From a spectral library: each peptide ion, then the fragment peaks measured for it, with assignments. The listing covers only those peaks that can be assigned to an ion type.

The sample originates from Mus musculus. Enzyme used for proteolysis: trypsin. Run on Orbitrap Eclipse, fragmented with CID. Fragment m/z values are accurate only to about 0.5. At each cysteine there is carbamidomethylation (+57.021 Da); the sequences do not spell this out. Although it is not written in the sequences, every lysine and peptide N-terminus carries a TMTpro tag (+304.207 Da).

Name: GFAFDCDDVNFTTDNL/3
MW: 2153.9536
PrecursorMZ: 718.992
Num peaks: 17
509.50 22 b(2)
563.31 25 y(5)
580.54 100 b(3)
616.99 41 b(8)++
666.37 70 b(9)++
692.29 25 y(6)-H2O
710.12 36 y(6)
727.60 37 b(4)
796.92 68 b(11)++
824.63 84 y(7)
842.45 38 b(5)
847.50 51 b(12)++
905.50 22 y(8)-H2O
923.49 24 y(8)
946.69 25 b(14)-H2O++
1153.49 29 y(10)
1232.63 42 b(8)
Match probability: 99%

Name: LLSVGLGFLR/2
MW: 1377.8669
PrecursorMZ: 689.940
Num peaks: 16
390.42 16 a(1)
418.37 53 b(1)
531.42 20 b(2)
600.54 18 b(3)-H2O
618.62 17 b(3)
662.59 23 y(6)
680.96 29 precursor-H2O++
717.48 19 b(4)
761.45 11 y(7)
774.58 18 b(5)
848.56 43 y(8)
887.62 15 b(6)
944.81 25 b(7)
961.84 100 y(9)
1091.66 20 b(8)
1204.88 34 b(9)
Match probability: 99%

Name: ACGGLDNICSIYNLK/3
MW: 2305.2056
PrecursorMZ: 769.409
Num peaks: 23
451.44 40 y(1)
553.36 37 b(8)++
564.47 11 y(2)
633.43 10 b(9)++
661.58 4 y(3)-NH3
676.91 6 b(10)++
678.54 28 y(3)
724.46 47 b(11)-H2O++
814.94 10 b(12)++
824.63 10 y(4)-NH3
841.64 36 y(4)
842.66 4 y(4) isotope
872.10 3 b(13)++
878.60 3 b(6)
919.74 3 b(14)-H2O++
928.54 100 b(14)++
992.63 6 b(7)
1041.66 5 y(6)
1105.66 15 b(8)
1201.80 7 y(7)
1265.74 5 b(9)
1334.68 3 b(10)-H2O
1465.75 3 b(11)
Match probability: 99%

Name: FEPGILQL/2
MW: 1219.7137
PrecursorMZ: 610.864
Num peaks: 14
242.10 28 y(2)-H2O
260.09 12 y(2)
356.31 6 y(3)-NH3
373.36 16 y(3)
452.35 6 b(1)
581.37 59 b(2)
602.01 26 precursor-H2O++
640.58 40 y(6)
735.46 5 b(4)
769.47 4 y(7)
830.46 2 b(5)-H2O
848.61 100 b(5)
849.53 4 b(5) isotope
961.75 70 b(6)
Match probability: 99%